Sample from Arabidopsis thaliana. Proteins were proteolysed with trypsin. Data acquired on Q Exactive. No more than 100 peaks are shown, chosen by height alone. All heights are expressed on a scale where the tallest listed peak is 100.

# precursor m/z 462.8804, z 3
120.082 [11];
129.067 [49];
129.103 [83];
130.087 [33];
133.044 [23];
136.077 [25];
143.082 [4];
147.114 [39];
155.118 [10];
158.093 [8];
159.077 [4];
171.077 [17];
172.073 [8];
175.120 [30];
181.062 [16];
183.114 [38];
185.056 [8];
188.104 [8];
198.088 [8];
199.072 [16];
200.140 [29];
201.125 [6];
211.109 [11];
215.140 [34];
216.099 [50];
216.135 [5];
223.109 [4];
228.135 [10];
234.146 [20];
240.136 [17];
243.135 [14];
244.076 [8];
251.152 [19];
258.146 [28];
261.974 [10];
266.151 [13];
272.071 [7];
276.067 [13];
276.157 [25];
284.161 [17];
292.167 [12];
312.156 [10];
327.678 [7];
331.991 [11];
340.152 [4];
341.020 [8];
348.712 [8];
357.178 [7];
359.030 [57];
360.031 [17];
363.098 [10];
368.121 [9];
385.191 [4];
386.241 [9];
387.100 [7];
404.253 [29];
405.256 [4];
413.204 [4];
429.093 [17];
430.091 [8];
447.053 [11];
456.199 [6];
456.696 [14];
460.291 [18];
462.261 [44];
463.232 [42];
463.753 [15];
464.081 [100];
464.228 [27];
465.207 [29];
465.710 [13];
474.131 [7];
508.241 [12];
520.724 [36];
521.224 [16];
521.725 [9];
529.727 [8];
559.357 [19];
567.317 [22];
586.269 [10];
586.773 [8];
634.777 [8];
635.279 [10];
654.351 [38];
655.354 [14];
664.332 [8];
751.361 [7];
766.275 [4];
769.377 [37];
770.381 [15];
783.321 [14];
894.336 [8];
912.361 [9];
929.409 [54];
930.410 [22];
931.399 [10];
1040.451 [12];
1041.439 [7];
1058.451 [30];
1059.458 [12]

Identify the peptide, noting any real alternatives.
TNLEC[+57.0215]DSYKEK
Probability correct: 99%

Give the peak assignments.
mz,ion
147.114,y1
276.157,y2
404.253,y3
567.317,y4
284.161,y4(2+)
654.351,y5
327.678,y5(2+)
769.377,y6
385.191,y6(2+)
929.409,y7
465.207,y7(2+)
1058.451,y8
529.727,y8(2+)
586.269,y9(2+)
216.099,b2
129.103,y1-H2O
130.087,y1-NH3
258.146,y2-H2O
386.241,y3-H2O
751.361,y6-H2O
456.199,y7-H2O(2+)
456.696,y7-NH3(2+)
520.724,y8-H2O(2+)
634.777,y10-NH3(2+)
198.088,b2-H2O
199.072,b2-NH3
312.156,b3-NH3
188.104,a2
200.140,internal NL-CO
215.140,internal LE-CO
228.135,internal NL
243.135,internal LE
276.067,internal C[+57.0215]D
292.167,internal YK
357.178,internal NLE
363.098,internal C[+57.0215]DS
508.241,internal SYKE
133.044,imm. C(cam)
136.077,imm. Y
405.256,y3 13C
465.710,y7(2+) 13C
521.224,y8-H2O(2+) 13C
521.725,y8-H2O(2+) 13C2
586.773,y9(2+) 13C
635.279,y10-NH3(2+) 13C
655.354,y5 13C
770.381,y6 13C
930.410,y7 13C
1059.458,y8 13C

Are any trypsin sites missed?
Missed cleavage count: 1; located after K9.

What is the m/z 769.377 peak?
The peak at m/z 769.377 comes from y6, that is, the last 6 residues (DSYKEK), charge 1+.

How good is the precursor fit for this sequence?
m/z (calc) = 462.8784; error = +4.4 ppm.